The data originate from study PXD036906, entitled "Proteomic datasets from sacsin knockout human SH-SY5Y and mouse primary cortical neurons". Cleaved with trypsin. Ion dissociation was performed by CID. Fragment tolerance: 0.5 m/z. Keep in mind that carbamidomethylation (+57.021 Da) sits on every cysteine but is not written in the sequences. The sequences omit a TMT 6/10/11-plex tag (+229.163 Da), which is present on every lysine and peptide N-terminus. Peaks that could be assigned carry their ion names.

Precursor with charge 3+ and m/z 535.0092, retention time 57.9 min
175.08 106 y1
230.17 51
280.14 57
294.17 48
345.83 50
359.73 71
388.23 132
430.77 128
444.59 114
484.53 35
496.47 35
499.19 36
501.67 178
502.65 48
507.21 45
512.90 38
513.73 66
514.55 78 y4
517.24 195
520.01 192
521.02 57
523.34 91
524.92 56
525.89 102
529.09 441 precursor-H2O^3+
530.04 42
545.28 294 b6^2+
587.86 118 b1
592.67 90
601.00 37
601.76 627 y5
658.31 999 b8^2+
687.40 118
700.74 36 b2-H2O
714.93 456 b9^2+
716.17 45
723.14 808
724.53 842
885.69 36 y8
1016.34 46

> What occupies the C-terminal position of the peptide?
Arginine, i.e. R.

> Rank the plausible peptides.
1) KMGINSILLR	99%

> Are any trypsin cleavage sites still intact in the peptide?
1: after K1.

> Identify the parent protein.
Novel acetylcholine receptor chaperone (Tmem35a, Q9D328), residues 56 to 65.

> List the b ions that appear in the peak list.
b1, b6, b8 and b9.

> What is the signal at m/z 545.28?
The ion b6^2+ gives the peak at m/z 545.28; it corresponds to the first 6 residues (KMGINS), charge 2+.